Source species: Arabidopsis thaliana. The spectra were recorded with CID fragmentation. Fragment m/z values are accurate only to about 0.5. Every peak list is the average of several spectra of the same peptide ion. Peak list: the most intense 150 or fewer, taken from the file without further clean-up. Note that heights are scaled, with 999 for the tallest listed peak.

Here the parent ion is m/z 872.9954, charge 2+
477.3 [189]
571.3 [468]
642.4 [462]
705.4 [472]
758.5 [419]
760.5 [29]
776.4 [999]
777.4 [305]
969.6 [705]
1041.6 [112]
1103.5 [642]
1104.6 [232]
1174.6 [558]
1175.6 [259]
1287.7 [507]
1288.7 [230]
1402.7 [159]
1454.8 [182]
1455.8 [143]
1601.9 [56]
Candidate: (itraq4)-VVDLADIVANNWK(itraq4), very strong, 99%
Calculated monoisotopic mass: 1743.9763 Da
Share of listed intensity explained: 97%
Bond coverage: 8 of 12
Order not shown by the fragments: V1-V2, D6-V8
Peak annotations: 477.3: y2 | 705.4: y4 | 776.4: y5 | 1103.5: y8 | 1174.6: y9 | 1287.7: y10 | 1402.7: y11 | 571.3: b4 | 642.4: b5 | 969.6: b8 | 1454.8: b12 | 758.5: y5-H2O | 777.4: y5 iso1 | 1104.6: y8 iso1 | 1175.6: y9 iso1 | 1288.7: y10 iso1 | 1455.8: b12 iso1